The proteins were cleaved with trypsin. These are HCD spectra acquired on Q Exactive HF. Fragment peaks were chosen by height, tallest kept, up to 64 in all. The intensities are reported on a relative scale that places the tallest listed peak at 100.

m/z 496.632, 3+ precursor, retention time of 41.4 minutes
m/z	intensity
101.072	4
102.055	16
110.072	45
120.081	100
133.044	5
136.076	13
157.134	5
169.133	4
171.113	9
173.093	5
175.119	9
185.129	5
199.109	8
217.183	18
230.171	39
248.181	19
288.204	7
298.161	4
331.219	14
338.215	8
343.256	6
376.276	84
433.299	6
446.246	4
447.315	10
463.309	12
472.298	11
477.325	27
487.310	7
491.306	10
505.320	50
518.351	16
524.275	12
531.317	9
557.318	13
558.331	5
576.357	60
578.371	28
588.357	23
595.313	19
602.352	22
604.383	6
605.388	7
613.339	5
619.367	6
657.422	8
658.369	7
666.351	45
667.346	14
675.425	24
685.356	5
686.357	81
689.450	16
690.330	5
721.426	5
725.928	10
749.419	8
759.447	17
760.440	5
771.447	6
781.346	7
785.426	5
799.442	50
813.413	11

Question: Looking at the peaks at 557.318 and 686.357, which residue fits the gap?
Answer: Delta = 129.039; match: glutamate (E) (residue mass 129.043).

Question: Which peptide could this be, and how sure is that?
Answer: [TMT6plex]-TPEEILAEK[TMT6plex] (prob. 99%)

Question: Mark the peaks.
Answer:
102.06	imm(E)
230.17	tag ion
331.22	b1
376.28	y1
487.31	y2-H2O
505.32	y2
557.32	b3
576.36	y3
686.36	b4
771.45	a5
799.44	b5
Probable co-eluting peptide: [TMT6plex]-M[Oxidation]FAAFPTTK[TMT6plex] [z=3] - y2 477.33, b2 524.28, y3 578.37, b3 595.31, b4 666.35, y4 675.43